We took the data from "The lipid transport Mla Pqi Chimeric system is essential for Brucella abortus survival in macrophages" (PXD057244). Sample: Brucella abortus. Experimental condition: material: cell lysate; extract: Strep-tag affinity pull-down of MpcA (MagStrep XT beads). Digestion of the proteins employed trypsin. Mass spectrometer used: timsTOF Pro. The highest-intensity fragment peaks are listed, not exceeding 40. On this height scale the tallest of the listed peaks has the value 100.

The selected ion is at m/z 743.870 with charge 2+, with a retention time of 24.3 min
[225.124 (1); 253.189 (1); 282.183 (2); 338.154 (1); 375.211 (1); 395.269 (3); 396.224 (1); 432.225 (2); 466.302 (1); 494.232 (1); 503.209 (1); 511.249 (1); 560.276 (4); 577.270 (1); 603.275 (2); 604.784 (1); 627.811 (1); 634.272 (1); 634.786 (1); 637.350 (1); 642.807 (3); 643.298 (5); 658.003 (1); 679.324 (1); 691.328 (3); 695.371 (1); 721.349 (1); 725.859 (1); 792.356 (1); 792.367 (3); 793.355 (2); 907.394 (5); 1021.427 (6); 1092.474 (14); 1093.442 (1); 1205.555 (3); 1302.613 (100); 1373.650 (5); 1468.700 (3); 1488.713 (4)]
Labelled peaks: 432.225 y3+, 560.276 y4+, 691.328 y5+, 792.367 y6+, 907.394 y7+, 1021.427 y8+, 1092.474 y9+, 1205.555 y10+, 603.275 y10++, 1302.613 y11+, 1373.650 y12+, 282.183 b3+, 395.269 b4+, 466.302 b5+, 695.371 b7+, 642.807 y11-H2O++, 643.298 y11-NH3++, 396.224 int PLAN, 511.249 int PLAND
Top hit: LAPLANDTMQEQR (0.99)
Chemical formula: C61H103N19O22S; Monoisotopic mass: 1485.7246 Da; Explained intensity: 84%; Source protein: Peptidoglycan-binding protein, hypothetical (BruAb1_0779, Q57DY7); Location: 191-203; Measured neutral mass: 1485.725 Da; Order taken from the database: E11-R13